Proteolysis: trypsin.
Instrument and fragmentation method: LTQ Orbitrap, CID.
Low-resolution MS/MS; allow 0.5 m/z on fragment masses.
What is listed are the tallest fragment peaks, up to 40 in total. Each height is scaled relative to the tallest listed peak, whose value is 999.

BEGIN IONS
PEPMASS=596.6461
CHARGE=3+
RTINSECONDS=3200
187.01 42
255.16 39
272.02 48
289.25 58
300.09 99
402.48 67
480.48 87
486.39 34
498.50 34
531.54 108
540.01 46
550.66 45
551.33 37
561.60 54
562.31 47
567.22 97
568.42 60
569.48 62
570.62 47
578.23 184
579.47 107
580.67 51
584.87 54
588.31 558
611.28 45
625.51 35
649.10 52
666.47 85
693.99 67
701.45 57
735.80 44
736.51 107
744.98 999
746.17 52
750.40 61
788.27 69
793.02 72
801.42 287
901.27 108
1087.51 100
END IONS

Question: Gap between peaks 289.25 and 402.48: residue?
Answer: The gap is 113.23, which matches leucine or isoleucine (L/I), residue mass 113.08.

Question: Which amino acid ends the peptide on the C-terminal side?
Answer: R, arginine.

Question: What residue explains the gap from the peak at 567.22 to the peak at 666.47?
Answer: Observed difference: 99.25. Matching residue: valine (V). Residue mass: 99.07.

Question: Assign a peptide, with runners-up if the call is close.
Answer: DALPAVVEEYLGEINR [0.99]

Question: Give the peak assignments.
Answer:
b2: 187.01
y2: 289.25
b3: 300.09
y3: 402.48
y4: 531.54
b6: 567.22
y5: 588.31
y10^2: 611.28
b7: 666.47
b13^2: 693.99
y6: 701.45
y13^2: 744.98
b14^2: 750.40
y14^2: 801.42
b10: 1087.51

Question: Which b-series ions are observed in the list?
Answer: b2, b3, b6, b7, b10, b13 and b14.

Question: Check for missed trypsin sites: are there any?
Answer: None.

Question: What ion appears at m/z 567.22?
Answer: At m/z 567.22: b6, corresponding to the first 6 residues (DALPAV), charge 1+.

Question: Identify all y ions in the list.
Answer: y2, y3, y4, y5, y6, y10, y13 and y14.